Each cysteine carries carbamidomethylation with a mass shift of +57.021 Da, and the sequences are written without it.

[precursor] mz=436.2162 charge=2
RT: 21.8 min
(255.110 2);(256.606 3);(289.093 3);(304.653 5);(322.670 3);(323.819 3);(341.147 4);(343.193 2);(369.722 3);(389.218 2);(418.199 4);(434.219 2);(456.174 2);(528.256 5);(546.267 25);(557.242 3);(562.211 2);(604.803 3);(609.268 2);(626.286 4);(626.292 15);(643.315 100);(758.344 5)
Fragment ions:
y3+ +DQR 418.199
y4+ +Q 546.267
y5+ +P 643.315
y6+ +D 758.344
y4-H2O+ 528.256
y5-NH3+ 626.292
internal DPQ 341.147
internal DPQD 456.174
Likeliest peptide: LDPQDQR [fairly confident]
PTMs: none
Elemental formula: C35H58N12O14
Monoisotopic mass: 870.4195 Da
Error: -1.9 ppm
Matched intensity: 79%
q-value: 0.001
Precursor neutral mass: 870.418 Da
Order not fixed by the main ion series: D5-R7

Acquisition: The peptides result from digestion with trypsin. Spectra were acquired on timsTOF HT.